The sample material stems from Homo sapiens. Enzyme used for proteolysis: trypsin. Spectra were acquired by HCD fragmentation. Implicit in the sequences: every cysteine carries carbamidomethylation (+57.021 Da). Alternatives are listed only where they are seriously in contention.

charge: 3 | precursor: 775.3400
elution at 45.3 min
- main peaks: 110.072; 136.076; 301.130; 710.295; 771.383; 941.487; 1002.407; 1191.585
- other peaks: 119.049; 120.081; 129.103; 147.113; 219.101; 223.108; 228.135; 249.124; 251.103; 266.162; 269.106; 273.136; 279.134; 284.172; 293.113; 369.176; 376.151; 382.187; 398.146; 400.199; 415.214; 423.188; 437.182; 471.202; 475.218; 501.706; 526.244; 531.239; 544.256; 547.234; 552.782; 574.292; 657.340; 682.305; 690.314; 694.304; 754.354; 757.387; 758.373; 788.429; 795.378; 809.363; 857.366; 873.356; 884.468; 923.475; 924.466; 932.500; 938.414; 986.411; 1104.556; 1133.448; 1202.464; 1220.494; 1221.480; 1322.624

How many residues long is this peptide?
It contains 18 residues.

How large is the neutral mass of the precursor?
Take the m/z, subtract 1.00728, multiply what remains by 3, and you get 2322.998 Da.

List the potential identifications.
{"HYVM[+15.9949]YYEMSYGLNIEMHK": "90%"}

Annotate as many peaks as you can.
imm(Y) 136.076, y(8) 941.487, b(7) 1002.407, b(5) 710.295, y(6) 771.383, b(2) 301.130, imm(H) 110.072, y(10) 1191.585, y(9) 1104.556, b(4) 547.234, y(2) 284.172, y(4) 544.256, b(6) 873.356, b(9)-H2O 1202.464, a(2) 273.136, y(3) 415.214, b(3) 400.199, y(7) 884.468, y(2)-H2O 266.162, y(5) 657.340, b(8) 1133.448, y(1)-H2O 129.103, internal-MH 269.106, b(3)-H2O 382.187, internal-SY-CO 223.108, y(9) 2+ 552.782, y(4)-H2O 526.244, internal-SY 251.103, internal-YE 293.113, b(7) 2+ 501.706, y(6)-NH3 754.354, y(11) 1322.624, y(1) 147.113, y(8)-NH3 924.466, b(6) 2+ 437.182, y(8)-H2O 923.475, a(5) 682.305, internal-LN 228.135, b(6)-CH4SO 809.363

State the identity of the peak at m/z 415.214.
The identity of the m/z 415.214 peak is y(3): the last 3 residues (MHK), charge 1+.

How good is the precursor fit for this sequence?
The calculated value is m/z 775.3443, and the resulting error is -5.6 ppm.

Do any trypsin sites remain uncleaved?
Missed cleavages: none.